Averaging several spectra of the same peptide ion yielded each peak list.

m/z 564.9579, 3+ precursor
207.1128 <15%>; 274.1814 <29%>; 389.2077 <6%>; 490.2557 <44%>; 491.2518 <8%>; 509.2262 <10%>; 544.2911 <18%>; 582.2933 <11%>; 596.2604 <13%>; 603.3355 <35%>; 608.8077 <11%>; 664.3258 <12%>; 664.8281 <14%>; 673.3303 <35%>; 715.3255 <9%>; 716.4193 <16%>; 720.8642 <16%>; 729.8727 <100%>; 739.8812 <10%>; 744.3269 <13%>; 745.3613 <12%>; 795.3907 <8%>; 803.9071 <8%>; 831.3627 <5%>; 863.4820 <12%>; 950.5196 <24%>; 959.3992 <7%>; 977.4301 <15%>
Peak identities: 207.1128 a2+ | 274.1814 y2+ | 389.2077 y3+ | 490.2557 y4+ | 491.2518 y4+ 13C | 509.2262 LEEH internal | 544.2911 y9++ | 603.3355 y5+ | 608.8077 y10++ | 664.3258 y11-H2O++ | 664.8281 y11-NH3++ | 673.3303 y11++ | 716.4193 y6+ | 720.8642 y12-H2O++ | 729.8727 y12++ | 863.4820 y7+ | 950.5196 y8+ | 959.3992 b8-H2O+ | 977.4301 b8+
Candidates, best first:
  SFLEEHSFLITDVR, probability 99%
Mods: none
Share of listed intensity explained: 83%
Cleavages seen: 11 of 13

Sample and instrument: Source organism: Zea mays. Fragmented by CID.